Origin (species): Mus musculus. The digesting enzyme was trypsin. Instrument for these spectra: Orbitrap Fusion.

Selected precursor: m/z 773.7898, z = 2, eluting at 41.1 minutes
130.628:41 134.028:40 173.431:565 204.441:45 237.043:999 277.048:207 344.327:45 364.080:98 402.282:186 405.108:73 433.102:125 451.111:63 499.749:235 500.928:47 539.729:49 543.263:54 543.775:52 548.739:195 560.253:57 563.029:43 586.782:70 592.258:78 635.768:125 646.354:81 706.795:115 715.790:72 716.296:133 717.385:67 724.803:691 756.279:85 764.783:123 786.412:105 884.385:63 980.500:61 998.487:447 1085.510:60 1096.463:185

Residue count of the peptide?
It has 13 residues.

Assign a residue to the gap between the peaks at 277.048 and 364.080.
The spacing of 87.032 matches serine (S), whose residue mass is 87.032.

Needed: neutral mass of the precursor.
In daltons, 1545.565, from (m/z − 1.00728) × 2.

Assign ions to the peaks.
| m/z | ion |
|---|---|
| 402.282 | y3 +VRK |
| 646.354 | y5 +ED |
| 717.385 | y6 +A |
| 884.385 | y7 +S[Phospho] |
| 1096.463 | y9 +PD |
| 548.739 | y9 2+ |
| 592.258 | y10 2+ +S |
| 635.768 | y11 2+ +S |
| 277.048 | b2 +C[Carboxymethyl]D |
| 364.080 | b3 +S |
| 451.111 | b4 +S |
| 786.412 | y7-H3PO4 |
| 998.487 | y9-H3PO4 |
| 499.749 | y9-H3PO4 2+ |
| 539.729 | y9-H2O 2+ |
| 1085.510 | y10-H3PO4 |
| 543.263 | y10-H3PO4 2+ |
| 586.782 | y11-H3PO4 2+ |
| 433.102 | b4-H2O |
| 134.028 | a1 |
| 724.803 | precursor-H3PO4 2+ |
| 764.783 | precursor-H2O 2+ |

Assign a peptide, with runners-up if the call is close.
C[Carboxymethyl]DSSPDS[Phospho]AEDVRK
P(correct): 99%